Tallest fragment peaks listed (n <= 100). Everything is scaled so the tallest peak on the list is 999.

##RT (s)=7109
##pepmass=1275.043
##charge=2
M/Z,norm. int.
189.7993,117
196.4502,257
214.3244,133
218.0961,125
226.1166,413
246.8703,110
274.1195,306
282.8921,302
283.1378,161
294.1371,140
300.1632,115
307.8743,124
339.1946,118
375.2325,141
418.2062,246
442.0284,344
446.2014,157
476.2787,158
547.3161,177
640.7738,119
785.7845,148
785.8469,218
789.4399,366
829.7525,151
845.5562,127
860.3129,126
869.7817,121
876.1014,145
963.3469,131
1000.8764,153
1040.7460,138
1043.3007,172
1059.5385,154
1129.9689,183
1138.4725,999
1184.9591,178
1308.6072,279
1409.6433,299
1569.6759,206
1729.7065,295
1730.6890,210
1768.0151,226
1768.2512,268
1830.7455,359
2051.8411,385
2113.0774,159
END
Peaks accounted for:
274.1195 b2
283.1378 int. PQG
375.2325 y3
446.2014 int. PQGY
476.2787 y4
547.3161 y5
789.4399 y7
1129.9689 y20-NH3++
1138.4725 y20++
1308.6072 y12
1409.6433 y13
1569.6759 y14
1729.7065 y15
1830.7455 y16
Suggested sequence: IC[Carbamidomethyl]PQGYTC[Carbamidomethyl]C[Carbamidomethyl]TSGMEDELATLSR
Estimated confidence: very likely, 90%
PTMs: carbamidomethylation on C2, carbamidomethylation on C8 and carbamidomethylation on C9 | Molecular formula: C102H165N29O39S4 | Calculated mass: 2548.0702 Da | Cleavages seen: 10 of 21 | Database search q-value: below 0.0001

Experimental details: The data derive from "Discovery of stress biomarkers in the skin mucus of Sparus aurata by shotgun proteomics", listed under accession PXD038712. The material is from Sparus aurata. Recorded for this sample: material: skin mucus; treatment: repeated net-handling. The proteins underwent trypsin digestion. Instrument for these spectra: Q Exactive.